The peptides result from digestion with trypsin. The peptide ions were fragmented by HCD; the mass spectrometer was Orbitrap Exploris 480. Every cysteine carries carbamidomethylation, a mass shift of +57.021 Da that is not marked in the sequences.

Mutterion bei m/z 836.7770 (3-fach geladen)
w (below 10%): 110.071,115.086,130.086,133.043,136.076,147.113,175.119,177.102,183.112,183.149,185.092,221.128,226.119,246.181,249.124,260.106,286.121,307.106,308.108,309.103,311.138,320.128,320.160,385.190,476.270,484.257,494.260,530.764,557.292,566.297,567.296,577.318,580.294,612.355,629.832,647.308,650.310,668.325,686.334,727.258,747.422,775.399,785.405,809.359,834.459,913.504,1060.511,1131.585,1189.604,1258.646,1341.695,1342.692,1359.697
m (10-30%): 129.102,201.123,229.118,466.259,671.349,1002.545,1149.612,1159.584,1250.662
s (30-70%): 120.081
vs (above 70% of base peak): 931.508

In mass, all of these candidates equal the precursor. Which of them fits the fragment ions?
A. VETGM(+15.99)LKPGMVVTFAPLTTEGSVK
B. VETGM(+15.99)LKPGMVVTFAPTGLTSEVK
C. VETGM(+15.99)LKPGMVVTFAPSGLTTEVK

VETGM(+15.99)LKPGMVVTFAPSGLTTEVK, candidate C.

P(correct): 98%
Labelled peaks: imm. F = 120.08 | y1-18 = 129.10 | y1-17 = 130.09 | y1 = 147.11 | int PS = 185.09 | a2 = 201.12 | int TF-28 = 221.13 | b2 = 229.12 | y2 = 246.18 | int TF = 249.12 | int PGM = 286.12 | int TFA = 320.16 | int PGMV = 385.19 | y9^2+ = 466.26 | y4 = 476.27 | int PGMVV = 484.26 | b10^2+ = 530.76 | int PSGLTT = 557.29 | y5 = 577.32 | b11^2+ = 580.29 | b12^2+ = 629.83 | b6 = 647.31 | b13-18^2+ = 671.35 | y7 = 747.42 | b7 = 775.40 | y8 = 834.46 | y9-18 = 913.50 | y9 = 931.51 | y10 = 1002.55 | b10 = 1060.51 | a11 = 1131.59 | y11 = 1149.61 | b11 = 1159.58 | y12 = 1250.66 | b12 = 1258.65 | b13-18 = 1341.70 | b13-18 iso1 = 1342.69 | b13 = 1359.70